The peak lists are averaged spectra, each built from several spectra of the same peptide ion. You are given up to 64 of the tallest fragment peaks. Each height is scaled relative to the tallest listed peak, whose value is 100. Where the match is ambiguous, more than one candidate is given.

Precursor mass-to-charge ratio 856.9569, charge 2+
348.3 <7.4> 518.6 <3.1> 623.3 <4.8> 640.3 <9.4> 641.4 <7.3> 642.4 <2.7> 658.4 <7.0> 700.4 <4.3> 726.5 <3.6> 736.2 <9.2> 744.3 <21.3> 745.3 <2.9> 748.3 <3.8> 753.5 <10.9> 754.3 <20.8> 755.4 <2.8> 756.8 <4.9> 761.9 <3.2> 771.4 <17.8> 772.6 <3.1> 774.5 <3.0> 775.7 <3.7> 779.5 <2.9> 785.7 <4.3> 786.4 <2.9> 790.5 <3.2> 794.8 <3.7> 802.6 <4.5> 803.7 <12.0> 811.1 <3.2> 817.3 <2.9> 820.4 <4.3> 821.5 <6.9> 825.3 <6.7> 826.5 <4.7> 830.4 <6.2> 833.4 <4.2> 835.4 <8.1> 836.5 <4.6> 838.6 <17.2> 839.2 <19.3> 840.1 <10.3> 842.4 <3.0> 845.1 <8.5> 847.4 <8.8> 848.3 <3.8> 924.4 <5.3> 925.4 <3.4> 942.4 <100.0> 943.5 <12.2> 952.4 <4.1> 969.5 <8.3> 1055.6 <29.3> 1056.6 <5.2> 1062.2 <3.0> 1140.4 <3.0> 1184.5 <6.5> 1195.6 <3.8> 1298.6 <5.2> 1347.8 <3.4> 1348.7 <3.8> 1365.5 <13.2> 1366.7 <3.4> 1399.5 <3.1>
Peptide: SLITNELPTPEAVSNK
How sure: 0.99
Mods: none
Chemical formula: C74H125N19O27
Theoretical neutral mass: 1711.8992 Da
Explained intensity: 61%
Protein match: Spindle assembly checkpoint component mad1 (mad1, P87169)
Position in protein: 310-325
Marked peaks: 348.3: y3, 744.3: y7, 845.1: y8, 942.4: y9, 1055.6: y10, 1184.5: y11, 1298.6: y12, 700.4: y13++, 756.8: y14++, 658.4: b6, 771.4: b7, 969.5: b9, 1195.6: b11, 1365.5: b13, 924.4: y9-H2O, 640.3: b6-H2O, 753.5: b7-H2O, 754.3: b7-NH3, 952.4: b9-NH3, 1347.8: b13-H2O, 1348.7: b13-NH3, 745.3: y7 13C, 755.4: b7-NH3 13C, 772.6: b7 13C, 943.5: y9 13C, 1056.6: y10 13C, 1366.7: b13 13C

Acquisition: The sample derives from Schizosaccharomyces pombe. Tandem mass spectra were obtained by CID. Fragment masses are of low resolution, good to about 0.5 m/z.